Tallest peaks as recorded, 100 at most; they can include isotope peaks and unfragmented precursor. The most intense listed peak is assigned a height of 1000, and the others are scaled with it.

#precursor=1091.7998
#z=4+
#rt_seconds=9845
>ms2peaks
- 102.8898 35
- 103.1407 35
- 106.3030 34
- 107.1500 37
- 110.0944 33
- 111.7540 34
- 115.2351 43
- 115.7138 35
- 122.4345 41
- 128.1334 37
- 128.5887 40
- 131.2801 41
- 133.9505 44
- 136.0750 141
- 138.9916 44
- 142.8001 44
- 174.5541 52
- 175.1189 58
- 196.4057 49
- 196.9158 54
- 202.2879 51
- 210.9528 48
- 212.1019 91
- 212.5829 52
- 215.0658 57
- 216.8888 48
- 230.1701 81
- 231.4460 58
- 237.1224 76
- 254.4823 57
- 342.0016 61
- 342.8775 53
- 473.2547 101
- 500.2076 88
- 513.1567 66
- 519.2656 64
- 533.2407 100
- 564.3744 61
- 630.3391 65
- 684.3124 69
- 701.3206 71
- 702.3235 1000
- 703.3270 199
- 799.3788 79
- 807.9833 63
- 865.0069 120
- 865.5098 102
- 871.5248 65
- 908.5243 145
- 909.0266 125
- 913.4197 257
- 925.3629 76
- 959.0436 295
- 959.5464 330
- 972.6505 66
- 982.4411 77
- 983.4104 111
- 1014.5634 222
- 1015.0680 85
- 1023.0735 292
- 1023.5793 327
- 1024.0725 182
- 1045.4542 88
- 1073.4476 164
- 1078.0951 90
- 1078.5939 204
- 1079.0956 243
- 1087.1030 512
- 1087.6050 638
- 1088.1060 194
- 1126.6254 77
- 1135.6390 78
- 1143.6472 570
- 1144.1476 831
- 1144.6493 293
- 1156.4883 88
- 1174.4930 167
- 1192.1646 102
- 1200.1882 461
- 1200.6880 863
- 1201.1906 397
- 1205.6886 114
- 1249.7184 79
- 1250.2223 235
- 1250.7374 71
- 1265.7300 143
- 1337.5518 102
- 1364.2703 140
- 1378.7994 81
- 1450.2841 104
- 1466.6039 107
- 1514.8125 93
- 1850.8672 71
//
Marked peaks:
tag reporter 128.1334
imm. Y 136.0750
y1 175.1189
int(PN) 212.1019
cleaved tag 230.1701
b2 473.2547
b4-H2O 684.3124
b4 702.3235
b4 isotope 703.3270
b5 799.3788
y16^2 865.0069
y16^2 isotope 865.5098
y17^2 908.5243
y17^2 isotope 909.0266
b6 913.4197
y18^2 959.0436
y18^2 isotope 959.5464
y19-NH3^2 1014.5634
y19-NH3^2 isotope 1015.0680
y19^2 1023.0735
y19^2 isotope 1023.5793
y19^2 2nd isotope 1024.0725
a7 1045.4542
b7 1073.4476
y20-H2O^2 1078.0951
y20-NH3^2 1078.5939
y20-NH3^2 isotope 1079.0956
y20^2 1087.1030
y20^2 isotope 1087.6050
y20^2 2nd isotope 1088.1060
y21^2 1143.6472
y21^2 isotope 1144.1476
y21^2 2nd isotope 1144.6493
b8-H2O 1156.4883
b8 1174.4930
y22^2 1200.1882
y22^2 isotope 1200.6880
y22^2 2nd isotope 1201.1906
y23^2 1249.7184
y12-NH3 1265.7300
b9 1337.5518
y13-NH3 1378.7994
b10 1466.6039
Ranked matches: {"[TMT6plex]-NENDPNC[Carbamidomethyl]TYEGDNNVLLQQTSGYLLGLLELRLQGGAR": 0.90}
Chemical formula: C183[13C]4H300N53[15N]O64S
Calculated monoisotopic mass: 4363.1706 Da
Cleavages seen: 17 of 36
Protein match: Acyl-coenzyme A oxidase (ACOX3, A0ABI7Z2U2)
Species: Felis catus
Residues the ladder does not order: N1-E2, N3-D4, G11-N14, G22-A36

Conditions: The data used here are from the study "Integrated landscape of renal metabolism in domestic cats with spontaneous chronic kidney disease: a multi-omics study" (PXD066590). Sampled organism(s): Felis catus. Recorded for this sample: material: kidney cortex. The peptides come from proteins digested with trypsin. Acquired on Orbitrap Fusion Lumos.